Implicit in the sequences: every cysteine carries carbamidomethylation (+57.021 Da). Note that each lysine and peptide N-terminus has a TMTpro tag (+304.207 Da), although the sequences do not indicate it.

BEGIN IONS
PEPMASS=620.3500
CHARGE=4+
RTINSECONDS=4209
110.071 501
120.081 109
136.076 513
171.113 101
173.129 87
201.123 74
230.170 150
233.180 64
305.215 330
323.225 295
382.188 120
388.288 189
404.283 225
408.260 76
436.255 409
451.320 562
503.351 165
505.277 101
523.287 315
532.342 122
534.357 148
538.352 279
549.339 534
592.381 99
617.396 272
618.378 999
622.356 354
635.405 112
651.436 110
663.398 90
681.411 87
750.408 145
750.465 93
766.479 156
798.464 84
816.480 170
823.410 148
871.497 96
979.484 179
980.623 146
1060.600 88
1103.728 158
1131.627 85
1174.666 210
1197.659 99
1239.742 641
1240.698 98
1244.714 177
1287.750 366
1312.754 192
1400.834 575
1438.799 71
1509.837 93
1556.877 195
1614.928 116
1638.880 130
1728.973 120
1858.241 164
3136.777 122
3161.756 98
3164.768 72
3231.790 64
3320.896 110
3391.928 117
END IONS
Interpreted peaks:
110.071: imm(H)
120.081: imm(F)
305.215: whole tag
408.260: a1
436.255: b1
451.320: y1
505.277: b2-H2O
523.287: b2
622.356: b3
750.408: b4
871.497: y5
979.484: b6
1174.666: y7
1287.750: y8
1400.834: y9
1614.928: y11
1728.973: y12
Assignment: MSVQNDVLIFRPEHGK, 0.99
Mods: only the fixed ones; Chemical formula: C98[13C]14H182N26[15N]4O30S; Mass error: -0.0 ppm; Explained intensity: 35%; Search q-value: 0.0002; Protein match: Ankyrin 3 (Ank3, A0ABK0M8U1); Position in protein: 2731-2746; Neutral mass: 2477.371 Da; Order not shown by the fragments: F10-R11, P12-G15

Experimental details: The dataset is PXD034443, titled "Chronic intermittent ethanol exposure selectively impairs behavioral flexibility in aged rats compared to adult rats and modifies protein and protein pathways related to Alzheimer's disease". Species of origin: Rattus norvegicus. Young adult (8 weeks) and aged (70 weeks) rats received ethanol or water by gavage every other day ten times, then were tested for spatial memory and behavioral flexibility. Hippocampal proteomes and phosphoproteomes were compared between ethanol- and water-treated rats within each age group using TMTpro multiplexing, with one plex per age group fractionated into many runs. The sample: material: hippocampus; time: young adult (8 weeks old at start); tmt mix: ethanol gavage and water gavage rats; fraction: 9. The protease used was trypsin. Instrument for these spectra: Q Exactive HF.